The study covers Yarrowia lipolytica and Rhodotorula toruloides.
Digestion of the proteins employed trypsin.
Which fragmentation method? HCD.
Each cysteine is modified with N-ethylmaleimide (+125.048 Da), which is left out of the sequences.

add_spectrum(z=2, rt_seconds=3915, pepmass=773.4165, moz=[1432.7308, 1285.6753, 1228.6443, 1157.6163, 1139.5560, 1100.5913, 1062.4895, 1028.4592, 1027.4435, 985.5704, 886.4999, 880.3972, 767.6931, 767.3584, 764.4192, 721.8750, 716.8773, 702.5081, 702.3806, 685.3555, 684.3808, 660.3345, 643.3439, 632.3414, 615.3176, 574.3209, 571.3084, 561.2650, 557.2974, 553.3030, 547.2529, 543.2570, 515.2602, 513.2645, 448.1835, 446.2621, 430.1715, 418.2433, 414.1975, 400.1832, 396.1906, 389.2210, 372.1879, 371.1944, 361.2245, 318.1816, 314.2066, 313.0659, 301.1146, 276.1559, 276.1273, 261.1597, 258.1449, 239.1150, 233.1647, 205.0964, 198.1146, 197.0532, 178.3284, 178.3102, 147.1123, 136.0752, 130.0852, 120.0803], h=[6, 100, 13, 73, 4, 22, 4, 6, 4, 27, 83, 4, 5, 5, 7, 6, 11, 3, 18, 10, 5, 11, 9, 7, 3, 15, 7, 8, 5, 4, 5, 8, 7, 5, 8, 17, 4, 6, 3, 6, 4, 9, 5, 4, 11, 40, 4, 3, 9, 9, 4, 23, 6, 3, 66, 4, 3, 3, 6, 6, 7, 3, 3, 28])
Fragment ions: imm F (120.0803) | y1-17 (130.0852) | y1 (147.1123) | int FG (205.0964) | a2 (233.1647) | y2-18 (258.1449) | b2 (261.1597) | y2 (276.1559) | int GAGD (301.1146) | b3 (318.1816) | a4 (361.2245) | b4 (389.2210) | y4 (446.2621) | b6-18 (543.2570) | y5-17 (557.2974) | b6 (561.2650) | y5 (574.3209) | a7 (632.3414) | y13(2+) (643.3439) | b7 (660.3345) | y6-17 (685.3555) | y6 (702.3806) | y14(2+) (716.8773) | precursor-18(2+) (764.4192) | y8 (886.4999) | y9 (985.5704) | y12 (1228.6443) | y13 (1285.6753) | y14 (1432.7308)
Peptide candidates: {"LFGAGDVLAQQGIEK": "99%"}
Mods: none
Elemental formula: C69H112N18O22
Calculated mass: 1544.8199 Da
Precursor mass error: -0.9 ppm
Backbone bonds with an ion: 11 of 14
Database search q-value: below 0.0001
Observed mass: 1544.818 Da
Peptide ends: one end was not made by the enzyme
Order not shown by the fragments: G5-D6, L8-A9, G12-I13